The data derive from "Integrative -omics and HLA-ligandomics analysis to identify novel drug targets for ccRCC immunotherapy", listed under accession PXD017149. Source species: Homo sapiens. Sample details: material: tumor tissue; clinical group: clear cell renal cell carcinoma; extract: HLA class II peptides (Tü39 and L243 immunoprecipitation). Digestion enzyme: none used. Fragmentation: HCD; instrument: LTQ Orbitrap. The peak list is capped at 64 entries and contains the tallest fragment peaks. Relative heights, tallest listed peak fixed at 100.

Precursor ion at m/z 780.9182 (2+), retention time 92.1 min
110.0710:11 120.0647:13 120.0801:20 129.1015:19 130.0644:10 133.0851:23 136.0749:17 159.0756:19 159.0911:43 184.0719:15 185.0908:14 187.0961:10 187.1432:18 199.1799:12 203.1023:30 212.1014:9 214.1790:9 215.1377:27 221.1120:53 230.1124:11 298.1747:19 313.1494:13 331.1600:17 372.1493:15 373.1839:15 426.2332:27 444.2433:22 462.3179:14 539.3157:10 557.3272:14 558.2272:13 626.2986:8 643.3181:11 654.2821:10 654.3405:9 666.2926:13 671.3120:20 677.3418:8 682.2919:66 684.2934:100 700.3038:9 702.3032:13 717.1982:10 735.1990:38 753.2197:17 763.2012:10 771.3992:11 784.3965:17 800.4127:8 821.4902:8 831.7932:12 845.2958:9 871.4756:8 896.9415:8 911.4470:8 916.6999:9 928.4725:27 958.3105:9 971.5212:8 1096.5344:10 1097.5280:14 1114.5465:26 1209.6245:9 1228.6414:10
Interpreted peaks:
120.0647,y1 +T
221.1120,y2 +T
159.0756,b2 +TG
230.1124,b3 +A
331.1600,b4 +T
444.2433,b5 +L
557.3272,b6 +I
800.4127,b8 +NE
928.4725,b9 +Q
1114.5465,b10 +W
203.1023,y2-H2O
212.1014,b3-H2O
313.1494,b4-H2O
426.2332,b5-H2O
539.3157,b6-H2O
654.3405,b7-NH3
911.4470,b9-NH3
1096.5344,b10-H2O
1097.5280,b10-NH3
1209.6245,b11-H2O
372.1493,int. NEQ
558.2272,int. NEQW
159.0911,imm(W)
Proposed peptide: TGATLINEQWLLTT, almost certain, 99%
Modifications: none
Calculated monoisotopic mass: 1559.8195 Da
Intensity explained: 38%
Bond coverage: 10 of 13
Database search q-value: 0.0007
Measured neutral mass: 1559.822 Da
Stretches of unproven order: T1-G2, N7-E8